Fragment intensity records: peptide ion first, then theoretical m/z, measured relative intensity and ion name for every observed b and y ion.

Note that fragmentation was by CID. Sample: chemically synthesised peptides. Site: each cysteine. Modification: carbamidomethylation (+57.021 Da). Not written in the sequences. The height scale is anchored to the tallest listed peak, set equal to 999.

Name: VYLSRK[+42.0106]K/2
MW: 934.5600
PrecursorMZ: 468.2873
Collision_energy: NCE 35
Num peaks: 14
147.113 20 y1
263.139 350 b2
280.679 20 y4^2
317.218 30 y2
337.221 509 y5^2
376.223 40 b3
418.753 709 y6^2
463.255 10 b4
473.319 20 y3
560.352 490 y4
619.356 30 b5
673.436 999 y5
789.462 90 b6
836.499 70 y6

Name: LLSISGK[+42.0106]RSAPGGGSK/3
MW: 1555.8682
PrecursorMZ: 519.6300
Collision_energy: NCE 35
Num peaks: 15
227.175 140 b2
251.635 20 y6^2
314.207 20 b3
408.720 60 y9^2
427.292 10 b4
449.279 20 b8^2
492.795 10 b9^2
493.773 40 y10^2
502.262 160 y6
528.314 10 b10^2
565.799 190 y12^2
622.341 70 y13^2
660.331 10 y8
665.857 999 y14^2
722.399 60 y15^2

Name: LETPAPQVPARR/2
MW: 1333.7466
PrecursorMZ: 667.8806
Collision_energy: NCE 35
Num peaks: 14
243.134 20 b2
344.182 10 b3
412.248 110 y7^2
447.767 20 y8^2
496.293 190 y9^2
499.310 50 y4
512.271 10 b5
546.817 999 y10^2
598.378 40 y5
611.339 20 y11^2
823.490 40 y7
836.451 20 b8
991.580 20 y9
1160.642 70 b11

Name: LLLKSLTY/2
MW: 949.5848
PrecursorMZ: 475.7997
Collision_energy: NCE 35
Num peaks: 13
182.081 150 y1
227.175 340 b2
283.129 70 y2
340.259 50 b3
362.716 10 y6^2
385.263 20 b7^2
419.258 30 y7^2
468.354 20 b4
611.340 120 y5
668.471 80 b6
724.424 999 y6
769.518 290 b7
837.508 40 y7

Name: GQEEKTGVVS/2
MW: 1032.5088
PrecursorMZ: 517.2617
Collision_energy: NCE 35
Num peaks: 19
186.087 110 b2
205.118 180 y2
286.637 20 b5^2
315.130 60 b3
361.208 20 y4
415.206 120 b8^2
424.722 60 y8^2
444.173 100 b4
462.256 70 y5
464.740 999 b9^2
488.751 60 y9^2
572.267 90 b5
590.351 80 y6
673.315 40 b6
719.393 160 y7
730.337 20 b7
829.405 679 b8
848.436 410 y8
928.473 100 b9

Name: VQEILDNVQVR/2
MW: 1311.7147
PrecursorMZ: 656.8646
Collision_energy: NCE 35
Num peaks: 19
228.134 210 b2
274.187 120 y2
357.177 290 b3
402.246 350 y3
470.261 330 b4
501.314 160 y4
543.301 60 y9^2
583.345 280 b5
607.330 120 y10^2
615.357 260 y5
698.372 130 b6
730.384 789 y6
812.415 60 b7
843.468 999 y7
911.483 200 b8
956.552 450 y8
1039.542 100 b9
1085.595 909 y9
1138.610 160 b10